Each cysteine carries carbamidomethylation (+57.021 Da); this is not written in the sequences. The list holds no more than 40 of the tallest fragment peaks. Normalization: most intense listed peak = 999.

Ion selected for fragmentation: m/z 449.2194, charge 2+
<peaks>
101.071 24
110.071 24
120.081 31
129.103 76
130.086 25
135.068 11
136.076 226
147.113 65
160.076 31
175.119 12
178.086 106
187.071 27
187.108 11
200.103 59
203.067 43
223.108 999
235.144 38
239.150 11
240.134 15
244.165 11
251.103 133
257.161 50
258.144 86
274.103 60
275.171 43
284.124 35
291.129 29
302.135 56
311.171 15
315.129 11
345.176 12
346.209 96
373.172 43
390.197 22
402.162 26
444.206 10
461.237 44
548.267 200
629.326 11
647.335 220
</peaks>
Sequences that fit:
1. SYVSDAQK	99%
Formula: C38H60N10O15 | Bond coverage: 6 of 7 | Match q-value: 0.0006 | Protein match: Aspartate-semialdehyde dehydrogenase (hom-1, Q7SF95) | Protein's organism: Neurospora crassa | Measured neutral mass: 896.424 Da | Order not shown by the fragments: S1-Y2
Fragment ions:
ion	m/z
a2	223.11
immonium Y	136.08
y6	647.34
y5	548.27
b2	251.10
y3	346.21
y2-NH3	258.14
y1-H2O	129.10
y1	147.11
internal SDA	274.10
internal AQ	200.10
internal VSD	302.14
y2-H2O	257.16
y4	461.24
internal SD	203.07
y2	275.17
internal VSDA	373.17
internal VSD-H2O	284.12
internal DA	187.07
internal SDAQ	402.16
y1-NH3	130.09
immonium Q	101.07
internal DAQ	315.13
y6-H2O	629.33
internal VS	187.11
y4-NH3	444.21

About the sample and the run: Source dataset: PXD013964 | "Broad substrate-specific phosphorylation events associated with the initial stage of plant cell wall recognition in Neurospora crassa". The sample comes from Neurospora crassa. Sample details: strain: FGSC 2489; genotype: wild type; medium: Vogel's salts, pre-grown on 2% sucrose; treatment: glucomannodextrins; dose: 2 mM; time: 2 minute. The digesting enzyme was trypsin. Recorded on Q Exactive.